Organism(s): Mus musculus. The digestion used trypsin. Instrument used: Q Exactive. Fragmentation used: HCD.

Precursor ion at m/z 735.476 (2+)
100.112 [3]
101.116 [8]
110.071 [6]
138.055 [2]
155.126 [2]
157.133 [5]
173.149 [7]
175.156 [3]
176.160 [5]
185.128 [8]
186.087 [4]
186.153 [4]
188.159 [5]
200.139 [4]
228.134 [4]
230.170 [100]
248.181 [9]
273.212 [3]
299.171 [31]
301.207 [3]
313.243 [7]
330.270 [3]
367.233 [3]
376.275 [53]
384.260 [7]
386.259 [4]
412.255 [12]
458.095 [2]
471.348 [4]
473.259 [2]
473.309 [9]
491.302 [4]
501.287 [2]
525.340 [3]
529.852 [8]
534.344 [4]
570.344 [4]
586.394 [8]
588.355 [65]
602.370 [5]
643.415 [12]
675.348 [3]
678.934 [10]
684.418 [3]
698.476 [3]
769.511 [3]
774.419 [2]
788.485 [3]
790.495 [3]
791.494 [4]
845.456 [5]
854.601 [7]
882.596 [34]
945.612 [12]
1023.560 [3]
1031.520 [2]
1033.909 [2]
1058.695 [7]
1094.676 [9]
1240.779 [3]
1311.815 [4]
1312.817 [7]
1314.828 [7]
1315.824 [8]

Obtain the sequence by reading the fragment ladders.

Precursor m/z 735.476 at 2+ works out to 1468.937 Da neutral mass.

Beginning at water plus a proton (19.018), read the y ions from the C-terminus:
y1 376.275: +357.257 = K(+229.16)
y2 491.302: +115.027 = D
y3 588.355: +97.053 = P
y4 945.612: +357.257 = K(+229.16)
y5 1058.695: +113.083 = L/I
Delta (MH+ - last y): 411.25 = an unread stretch

From a start of one proton (1.007), the b ions read from the N-terminal end:
b2 185.128: +184.121 = a gap that may be A + L/I (this step gives no order)
b3 299.171: +114.043 = N
b4 412.255: +113.084 = L/I
b5 525.340: +113.085 = L/I
b6 882.596: +357.256 = K(+229.16)
b8 1094.676: +212.080 = a gap that may be D + P (this step gives no order)
From the last b ion to the whole peptide (MH+ - H2O): 357.26 = K(+229.16)

Sequence with mass gaps: [184.121]NLLK(+229.16)PDK(+229.16). Read L as L or I.

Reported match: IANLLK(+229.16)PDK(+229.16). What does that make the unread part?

IA accounts for the 184.121 gap (calc. 184.121).
The whole peptide comes to 1468.938 Da, against 1468.937 measured.

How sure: 0.99
Identified fragments:
y1	376.275
y2	491.302
y3	588.355
y4	945.612
y4++	473.309
y5	1058.695
y5++	529.852
y6++	586.394
y7++	643.415
y8++	678.934
b2	185.128
b3	299.171
b4	412.255
b5	525.340
b6	882.596
b8	1094.676
y3-H2O	570.344
a2	157.133
a4	384.260
a6	854.601
internal AN	186.087
internal NL-CO	200.139
internal NL	228.134
internal LK(+229.16)	471.348
internal NLLK(+229.16)	698.476
whole tag	230.170